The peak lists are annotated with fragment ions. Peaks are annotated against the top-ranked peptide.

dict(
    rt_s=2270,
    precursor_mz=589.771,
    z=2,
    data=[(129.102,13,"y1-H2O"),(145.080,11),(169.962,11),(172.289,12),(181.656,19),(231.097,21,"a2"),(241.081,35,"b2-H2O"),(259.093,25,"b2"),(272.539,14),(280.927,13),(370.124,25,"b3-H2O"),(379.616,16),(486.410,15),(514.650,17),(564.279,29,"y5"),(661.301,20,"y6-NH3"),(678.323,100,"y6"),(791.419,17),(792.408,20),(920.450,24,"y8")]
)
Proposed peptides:
1. EEEINSMQAK: 90%
Modified residues: none; Molecular formula: C47H79N13O20S; Matched intensity: 64%; Cleavages seen: 3 of 9; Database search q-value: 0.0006; Order not fixed by the main ion series: E3-I4, S6-K10

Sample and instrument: Sample source (organism): Arabidopsis thaliana. Recorded for this sample: material: leaf; extract: anti-GFP immunoprecipitate, on-bead tryptic digest. Cleavage enzyme: trypsin. Instrument used: LTQ Orbitrap.